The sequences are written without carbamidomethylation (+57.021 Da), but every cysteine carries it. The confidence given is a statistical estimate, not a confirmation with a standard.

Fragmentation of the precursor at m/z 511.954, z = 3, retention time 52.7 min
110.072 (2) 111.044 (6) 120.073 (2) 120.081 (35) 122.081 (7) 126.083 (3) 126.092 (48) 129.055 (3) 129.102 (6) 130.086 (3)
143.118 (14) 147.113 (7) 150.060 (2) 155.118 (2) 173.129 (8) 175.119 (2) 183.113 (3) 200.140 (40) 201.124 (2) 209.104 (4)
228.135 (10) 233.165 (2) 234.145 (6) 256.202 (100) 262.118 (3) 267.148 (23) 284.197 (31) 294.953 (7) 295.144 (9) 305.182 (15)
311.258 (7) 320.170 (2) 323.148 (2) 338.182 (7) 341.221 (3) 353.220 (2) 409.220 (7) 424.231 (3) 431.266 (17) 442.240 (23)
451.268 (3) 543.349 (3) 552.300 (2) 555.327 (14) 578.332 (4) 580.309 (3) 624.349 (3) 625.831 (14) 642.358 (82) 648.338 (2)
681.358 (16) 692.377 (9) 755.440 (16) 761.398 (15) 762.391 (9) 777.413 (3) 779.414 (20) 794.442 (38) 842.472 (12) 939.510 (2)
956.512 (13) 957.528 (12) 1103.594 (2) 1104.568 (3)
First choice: [Acetyl]-KIFFNSLSLHASK - 0.99
Modifications: acetylation on the N-terminus
Molecular formula: C72H112N18O19
Theoretical neutral mass: 1532.8351 Da
Bond coverage: 11 of 12
Protein: Conserved oligomeric Golgi complex subunit 6 (COG6, Q9Y2V7)
Neutral mass: 1532.840 Da
Order not fixed by the main ion series: K1-I2
Marked peaks:
110.072  imm. H
120.081  imm. F
129.102  y1-H2O
130.086  y1-NH3
143.118  a1
147.113  y1
173.129  internal SL-CO
183.113  internal SL-H2O
201.124  internal SL
209.104  internal HA
234.145  y2
256.202  a2
262.118  internal FN
267.148  internal FF-CO
284.197  b2
295.144  internal FF
305.182  y3
338.182  b5-NH3++
409.220  internal SLHA
424.231  y4-H2O
431.266  b3
442.240  y4
451.268  internal LSLH
552.300  y10++
555.327  y5
578.332  b4
624.349  y6-H2O
625.831  y11++
642.358  y6
692.377  b5
755.440  y7
761.398  b6-H2O
762.391  b6-NH3
779.414  b6
842.472  y8
956.512  y9
1103.594  y10

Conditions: Species of origin: Homo sapiens. Cleaved with trypsin. Fragmentation technique: HCD.